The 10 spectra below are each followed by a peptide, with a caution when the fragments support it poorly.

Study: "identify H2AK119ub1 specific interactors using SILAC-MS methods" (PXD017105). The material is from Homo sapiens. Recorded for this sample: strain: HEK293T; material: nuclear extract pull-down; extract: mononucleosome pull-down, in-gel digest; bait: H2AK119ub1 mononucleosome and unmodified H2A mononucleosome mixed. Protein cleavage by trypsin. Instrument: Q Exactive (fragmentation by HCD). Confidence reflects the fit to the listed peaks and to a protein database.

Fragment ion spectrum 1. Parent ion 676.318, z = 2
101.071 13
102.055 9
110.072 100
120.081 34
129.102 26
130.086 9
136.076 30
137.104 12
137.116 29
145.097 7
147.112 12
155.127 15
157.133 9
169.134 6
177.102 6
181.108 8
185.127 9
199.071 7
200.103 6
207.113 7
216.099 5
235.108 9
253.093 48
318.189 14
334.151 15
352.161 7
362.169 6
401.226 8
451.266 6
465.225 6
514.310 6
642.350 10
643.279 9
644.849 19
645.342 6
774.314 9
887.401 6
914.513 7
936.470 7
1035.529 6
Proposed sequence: HDVGAYMLM(ox)YK(+8)
Match probability: 0.99
Matched peaks:
y1 155.127
y2 318.189
y3 465.225
b2 253.093
b3 352.161
b6 643.279
b7 774.314
b8 887.401
y1-H2O 137.116
y3-CH4SO 401.226
y4-CH4SO 514.310
y8-CH4SO 936.470
b3-H2O 334.151
internal AY-CO 207.113
internal AY 235.108
imm. H 110.072
imm. Y 136.076

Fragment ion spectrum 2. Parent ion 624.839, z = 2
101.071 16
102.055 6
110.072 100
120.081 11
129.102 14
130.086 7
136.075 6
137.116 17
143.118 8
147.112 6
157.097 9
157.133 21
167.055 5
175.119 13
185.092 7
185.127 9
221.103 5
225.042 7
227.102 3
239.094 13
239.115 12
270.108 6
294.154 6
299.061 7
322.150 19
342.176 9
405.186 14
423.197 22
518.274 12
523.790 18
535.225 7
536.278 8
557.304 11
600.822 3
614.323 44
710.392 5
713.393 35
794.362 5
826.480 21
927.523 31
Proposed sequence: (+26)-SAHTLVGPTPSR
Match probability: 0.85
Also possible: none of these (0.15)
Matched peaks:
y1 175.119
y5 557.304
y6 614.323
y7 713.393
y8 826.480
y9 927.523
b2 185.092
b3 322.150
b4 423.197
b5 536.278
y3-NH3 342.176
y10-H2O^2 523.790
b4-H2O 405.186
b5-H2O 518.274
a2 157.097
a3 294.154
internal HT-H2O 221.103
internal HT 239.115
imm. H 110.072

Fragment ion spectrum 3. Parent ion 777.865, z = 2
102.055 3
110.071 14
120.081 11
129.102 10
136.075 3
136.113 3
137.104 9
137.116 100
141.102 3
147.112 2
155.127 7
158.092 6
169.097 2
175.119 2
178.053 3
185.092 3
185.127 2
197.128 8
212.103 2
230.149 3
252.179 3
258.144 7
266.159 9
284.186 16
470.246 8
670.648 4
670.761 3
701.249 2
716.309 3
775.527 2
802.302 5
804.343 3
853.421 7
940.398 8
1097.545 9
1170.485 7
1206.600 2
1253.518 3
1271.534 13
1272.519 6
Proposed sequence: FK(+8)TTESHMDWEK(+8)
Match probability: 0.99
Matched peaks:
y1 155.127
y3 470.246
y5 716.309
y7 940.398
y9 1170.485
y10 1271.534
b2 284.186
y1-H2O 137.116
y2-H2O 266.159
y10-H2O 1253.518
imm. E 102.055
imm. H 110.071
imm. F 120.081

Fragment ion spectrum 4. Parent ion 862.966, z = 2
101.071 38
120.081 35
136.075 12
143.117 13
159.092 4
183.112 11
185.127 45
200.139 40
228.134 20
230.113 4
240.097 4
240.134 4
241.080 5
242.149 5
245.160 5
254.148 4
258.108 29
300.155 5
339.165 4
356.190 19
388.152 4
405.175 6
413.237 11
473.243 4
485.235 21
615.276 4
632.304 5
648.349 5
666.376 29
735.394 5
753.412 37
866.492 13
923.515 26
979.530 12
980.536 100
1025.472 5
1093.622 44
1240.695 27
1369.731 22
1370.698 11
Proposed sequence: NLQEFLGGLSPGVLDR(+10)
Match probability: 0.99
Matched peaks:
y1 185.127
y2 300.155
y3 413.237
y6 666.376
y7 753.412
y8 866.492
y9 923.515
y10 980.536
y11 1093.622
y12 1240.695
y13 1369.731
b2 228.134
b3 356.190
b4 485.235
b5 632.304
y7-H2O 735.394
b3-NH3 339.165
b5-NH3 615.276
a2 200.139
internal QE-CO 230.113
internal QE-H2O 240.097
internal LQ 242.149
internal PGV 254.148
internal QE 258.108
internal QEF 405.175
imm. Q 101.071
imm. F 120.081

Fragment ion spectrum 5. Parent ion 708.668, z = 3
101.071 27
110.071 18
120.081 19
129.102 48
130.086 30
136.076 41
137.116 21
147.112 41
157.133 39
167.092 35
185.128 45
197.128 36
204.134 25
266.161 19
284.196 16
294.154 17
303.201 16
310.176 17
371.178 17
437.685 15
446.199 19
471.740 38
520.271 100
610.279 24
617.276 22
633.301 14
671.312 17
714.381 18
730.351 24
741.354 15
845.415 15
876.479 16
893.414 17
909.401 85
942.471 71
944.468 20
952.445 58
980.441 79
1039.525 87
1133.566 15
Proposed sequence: ATQMPE(cam)GGQGAPPMYQLYK
Match probability: 0.15
Also possible: (cam)-ATQMPEGGQGAPPMYQLYK (0.10); ATQM(cam)PEGGQGAPPMYQLYK (0.10); none of these (0.65)
Same sequence; the site is what is uncertain.
Matched peaks (best match):
y1 147.112
y2 310.176
y5 714.381
y6 845.415
y7 942.471
y7^2 471.740
y8 1039.525
y8^2 520.271
y1-H2O 129.102
y1-NH3 130.086
internal PPMYQ 617.276
internal PMYQL 633.301
imm. Q 101.071
imm. Y 136.076

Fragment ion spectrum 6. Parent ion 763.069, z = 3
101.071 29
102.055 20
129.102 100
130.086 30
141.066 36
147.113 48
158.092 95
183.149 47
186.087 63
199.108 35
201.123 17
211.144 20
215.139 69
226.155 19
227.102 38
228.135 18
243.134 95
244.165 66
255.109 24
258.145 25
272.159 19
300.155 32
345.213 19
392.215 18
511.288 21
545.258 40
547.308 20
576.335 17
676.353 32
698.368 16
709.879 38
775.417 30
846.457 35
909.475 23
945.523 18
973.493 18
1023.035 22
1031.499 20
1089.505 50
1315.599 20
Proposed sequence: LEVQATD(cam)REENKQIALGTSK
Match probability: 0.10
Also possible: LEVQATDRE(cam)ENKQIALGTSK (0.10); LEVQATDREE(cam)NKQIALGTSK (0.10); LEVQATDREENK(cam)QIALGTSK (0.05); none of these (0.65)
Same sequence; the site is what is uncertain.
Matched peaks (best match):
y1 147.113
y4 392.215
y6 576.335
y7^2 345.213
y16^2 909.475
y17^2 973.493
y18^2 1023.035
b2 243.134
y1-H2O 129.102
y1-NH3 130.086
a2 215.139
internal LGT 272.159
imm. Q 101.071
imm. E 102.055

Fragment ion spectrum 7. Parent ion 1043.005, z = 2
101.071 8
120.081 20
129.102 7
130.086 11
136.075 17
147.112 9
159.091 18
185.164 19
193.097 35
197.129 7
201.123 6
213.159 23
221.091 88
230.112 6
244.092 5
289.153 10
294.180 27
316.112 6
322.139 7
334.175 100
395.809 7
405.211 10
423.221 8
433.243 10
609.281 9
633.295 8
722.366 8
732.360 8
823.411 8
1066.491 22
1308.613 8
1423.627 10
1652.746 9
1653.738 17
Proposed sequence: GYLVTQDELDQTLE(cam)EFK
Match probability: 0.75
Also possible: none of these (0.25)
Matched peaks:
y1 147.112
y2 294.180
y3 423.221
y4 609.281
y5 722.366
y6 823.411
y8 1066.491
y10 1308.613
y11 1423.627
y13 1652.746
b2 221.091
b3 334.175
b4 433.243
y1-H2O 129.102
y1-NH3 130.086
y3-H2O 405.211
a2 193.097
internal LV-CO 185.164
internal VT 201.123
internal LV 213.159
internal TQ 230.112
internal QD 244.092
internal E(cam)E 316.112
imm. Q 101.071
imm. F 120.081
imm. Y 136.075

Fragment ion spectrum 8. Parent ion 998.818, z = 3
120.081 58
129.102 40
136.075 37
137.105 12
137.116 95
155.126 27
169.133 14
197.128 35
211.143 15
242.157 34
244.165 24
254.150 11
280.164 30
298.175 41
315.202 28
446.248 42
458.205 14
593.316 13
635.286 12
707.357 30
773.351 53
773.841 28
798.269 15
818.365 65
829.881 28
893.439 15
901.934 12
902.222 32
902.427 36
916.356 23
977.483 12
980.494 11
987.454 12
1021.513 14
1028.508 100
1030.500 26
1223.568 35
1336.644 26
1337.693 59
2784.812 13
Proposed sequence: K(+8)YC(cam)M(ox)GDR(+10)PVQFEILSDQSVNFGFSK(+8)
Match probability: 0.90
Matched peaks:
y1 155.126
y2 242.157
y4 446.248
y5 593.316
y6 707.357
y8 893.439
y9 1021.513
y11 1223.568
y12 1336.644
b10^2 635.286
b12^2 773.351
b13^2 829.881
b16^2 987.454
y1-H2O 137.116
imm. F 120.081
imm. Y 136.075

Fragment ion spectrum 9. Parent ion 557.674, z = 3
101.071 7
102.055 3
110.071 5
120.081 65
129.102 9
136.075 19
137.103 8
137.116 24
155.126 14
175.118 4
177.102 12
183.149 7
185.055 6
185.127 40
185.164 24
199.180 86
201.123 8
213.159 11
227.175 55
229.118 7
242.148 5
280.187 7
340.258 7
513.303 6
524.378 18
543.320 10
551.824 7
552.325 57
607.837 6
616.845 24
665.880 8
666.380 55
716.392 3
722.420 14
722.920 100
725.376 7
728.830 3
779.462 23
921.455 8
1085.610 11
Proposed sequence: LLLVEPSR(+10)NDLLLR(+10)
Match probability: 0.99
Matched peaks:
y1 185.127
y4 524.378
y9^2 552.325
y10^2 616.845
y11^2 666.380
y12^2 722.920
y13^2 779.462
b2 227.175
b3 340.258
y9-H2O^2 543.320
y10-H2O^2 607.837
a2 199.180
internal LV-CO 185.164
internal VE-CO 201.123
internal LV 213.159
internal VE 229.118
imm. E 102.055

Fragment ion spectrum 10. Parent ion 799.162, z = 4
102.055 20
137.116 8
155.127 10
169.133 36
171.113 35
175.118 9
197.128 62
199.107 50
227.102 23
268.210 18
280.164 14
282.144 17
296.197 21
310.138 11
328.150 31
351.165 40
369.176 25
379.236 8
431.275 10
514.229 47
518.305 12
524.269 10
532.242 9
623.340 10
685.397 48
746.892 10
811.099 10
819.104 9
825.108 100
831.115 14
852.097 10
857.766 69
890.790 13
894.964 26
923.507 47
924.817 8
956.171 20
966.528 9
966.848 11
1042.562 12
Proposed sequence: TPEPVVPTAPELRPS(ph)TSTDRPVTPKPTSR
Match probability: 0.15
Also possible: TPEPVVPT(ph)APELRPSTSTDRPVTPKPTSR (0.15); TPEPVVPTAPELRPSTS(ph)TDRPVTPKPTSR (0.10); TPEPVVPTAPELRPSTSTDRPVT(ph)PKPTSR (0.10); none of these (0.50)
Same sequence; the site is what is uncertain.
Matched peaks (best match):
y1 175.118
y6 685.397
y23^3 857.766
y24^3 890.790
y26^3 956.171
b2 199.107
b3 328.150
b5 524.269
b6 623.340
b3-H2O 310.138
a2 171.113
internal PVV 296.197
imm. E 102.055